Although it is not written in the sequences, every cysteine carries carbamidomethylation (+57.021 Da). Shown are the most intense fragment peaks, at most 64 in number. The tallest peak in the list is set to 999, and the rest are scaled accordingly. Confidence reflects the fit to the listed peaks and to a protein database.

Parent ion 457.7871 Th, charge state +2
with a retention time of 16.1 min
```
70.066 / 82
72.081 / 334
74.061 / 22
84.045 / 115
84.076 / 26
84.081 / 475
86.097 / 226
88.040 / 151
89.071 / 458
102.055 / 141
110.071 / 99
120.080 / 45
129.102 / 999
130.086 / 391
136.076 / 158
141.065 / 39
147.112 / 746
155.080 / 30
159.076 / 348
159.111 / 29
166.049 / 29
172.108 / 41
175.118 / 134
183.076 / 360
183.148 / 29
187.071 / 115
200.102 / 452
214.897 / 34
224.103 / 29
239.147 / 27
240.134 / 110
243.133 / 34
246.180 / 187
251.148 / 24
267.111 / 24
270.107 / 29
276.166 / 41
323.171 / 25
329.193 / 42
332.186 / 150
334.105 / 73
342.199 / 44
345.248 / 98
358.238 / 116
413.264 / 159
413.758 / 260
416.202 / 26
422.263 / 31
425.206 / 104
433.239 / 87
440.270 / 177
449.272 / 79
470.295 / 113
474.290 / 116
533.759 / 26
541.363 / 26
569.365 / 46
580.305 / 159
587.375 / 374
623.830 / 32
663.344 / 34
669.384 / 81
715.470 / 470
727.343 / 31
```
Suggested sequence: AQKLEVVK (confident)
Modifications: none; Molecular formula: C41H75N11O12; Intensity explained: 68%; Cleavages seen: 7 of 7; From protein: glutathione transferase (100115049, A0A7M6US12); Taxon: Nasonia vitripennis
Annotated peaks: 147.112: y1 | 246.180: y2 | 345.248: y3 | 474.290: y4 | 587.375: y5 | 715.470: y6 | 358.238: y6^2 | 422.263: y7^2 | 200.102: b2 | 669.384: b6 | 129.102: y1-18 | 130.086: y1-17 | 569.365: y5-18 | 413.264: y7-18^2 | 413.758: y7-17^2 | 183.076: b2-17 | 172.108: a2 | 449.272: p-17^2 | 243.133: int. LE | 342.199: int. LEV | 470.295: int. KLEV | 72.081: Imm-V | 84.045: Imm-E-18 | 84.081: Imm-K-17 | 86.097: Imm-L/I | 102.055: Imm-E

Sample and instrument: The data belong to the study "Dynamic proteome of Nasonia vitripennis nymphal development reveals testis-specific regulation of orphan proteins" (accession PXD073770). The sample is from Nasonia vitripennis. The peptides come from proteins digested with trypsin. Instrument: Q Exactive HF.